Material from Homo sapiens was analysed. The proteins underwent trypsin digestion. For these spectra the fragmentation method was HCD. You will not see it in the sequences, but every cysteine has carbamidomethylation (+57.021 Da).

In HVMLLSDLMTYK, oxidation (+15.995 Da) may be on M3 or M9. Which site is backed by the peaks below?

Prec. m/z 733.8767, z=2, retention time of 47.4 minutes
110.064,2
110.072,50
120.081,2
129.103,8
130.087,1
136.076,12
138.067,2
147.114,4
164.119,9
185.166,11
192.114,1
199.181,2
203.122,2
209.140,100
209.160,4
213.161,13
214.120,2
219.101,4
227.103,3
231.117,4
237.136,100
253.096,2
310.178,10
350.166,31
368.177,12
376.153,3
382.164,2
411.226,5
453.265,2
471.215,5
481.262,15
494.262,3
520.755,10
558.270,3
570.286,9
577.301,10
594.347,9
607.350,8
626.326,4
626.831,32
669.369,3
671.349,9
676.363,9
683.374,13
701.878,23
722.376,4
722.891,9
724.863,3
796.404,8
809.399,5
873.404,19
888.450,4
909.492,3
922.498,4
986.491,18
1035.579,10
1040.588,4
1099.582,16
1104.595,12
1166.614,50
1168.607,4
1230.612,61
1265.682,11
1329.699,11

The answer is M9, corresponding to HVMLLSDLM(+15.99)TYK. Compatible with y7 at 873.404, y8 at 986.491 and y9 at 1099.582: M9. Not compatible: M3.

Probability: 99%
Matched peaks:
m/z 110.072: imm. H
m/z 129.103: y1-H2O
m/z 130.087: y1-NH3
m/z 136.076: imm. Y
m/z 147.114: y1
m/z 203.122: internal-VM-CO
m/z 209.140: a2
m/z 231.117: internal-VM
m/z 237.136: b2
m/z 310.178: y2
m/z 350.166: b3-H2O
m/z 368.177: b3
m/z 411.226: y3
m/z 453.265: a4
m/z 481.262: b4
m/z 494.262: y4-CH4SO
m/z 570.286: b10-H2O 2+
m/z 594.347: b5
m/z 607.350: y5-CH4SO
m/z 671.349: y5
m/z 701.878: p-CH4SO 2+
m/z 722.376: y6-CH4SO
m/z 724.863: p-H2O 2+
m/z 796.404: b7
m/z 873.404: y7
m/z 909.492: b8
m/z 922.498: y8-CH4SO
m/z 986.491: y8
m/z 1035.579: y9-CH4SO
m/z 1099.582: y9
m/z 1166.614: y10-CH4SO
m/z 1230.612: y10
m/z 1265.682: y11-CH4SO
m/z 1329.699: y11